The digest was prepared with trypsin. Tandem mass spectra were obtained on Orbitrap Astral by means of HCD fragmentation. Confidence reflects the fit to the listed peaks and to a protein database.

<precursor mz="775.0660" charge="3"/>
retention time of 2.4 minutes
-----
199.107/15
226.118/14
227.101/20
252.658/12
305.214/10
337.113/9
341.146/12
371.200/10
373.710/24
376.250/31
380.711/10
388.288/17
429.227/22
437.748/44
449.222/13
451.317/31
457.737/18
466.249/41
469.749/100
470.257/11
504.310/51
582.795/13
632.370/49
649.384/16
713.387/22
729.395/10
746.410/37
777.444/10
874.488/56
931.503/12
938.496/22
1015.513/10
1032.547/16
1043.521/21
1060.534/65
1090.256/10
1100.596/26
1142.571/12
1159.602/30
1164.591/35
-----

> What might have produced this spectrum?
(tmtpro)-AQQNQGEVPEPQDM(ox)K(tmtpro)
P(correct): 0.98

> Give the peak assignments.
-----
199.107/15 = PE-CO internal
226.118/14 = PQ internal
227.101/20 = PE internal
252.658/12 = ?
305.214/10 = tag ion
337.113/9 = ?
341.146/12 = PQD internal
371.200/10 = ?
373.710/24 = ?
376.250/31 = b1
380.711/10 = ?
388.288/17 = ?
429.227/22 = ?
437.748/44 = y5-CH4SO++
449.222/13 = ?
451.317/31 = y1
457.737/18 = ?
466.249/41 = ?
469.749/100 = y5++
470.257/11 = ?
504.310/51 = b2
582.795/13 = y7++
632.370/49 = b3
649.384/16 = y3-CH4SO
713.387/22 = y3
729.395/10 = b4-NH3
746.410/37 = b4
777.444/10 = y4-CH4SO
874.488/56 = ?
931.503/12 = b6
938.496/22 = y5
1015.513/10 = ?
1032.547/16 = ?
1043.521/21 = b7-NH3
1060.534/65 = b7
1090.256/10 = ?
1100.596/26 = y7-CH4SO
1142.571/12 = b8-NH3
1159.602/30 = b8
1164.591/35 = y7
-----

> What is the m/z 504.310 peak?
What appears at m/z 504.310 is b2, namely the first 2 residues (AQ), charge 1+.

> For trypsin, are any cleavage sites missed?
None were missed.

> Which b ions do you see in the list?
b1, b2, b3, b4, b6, b7 and b8.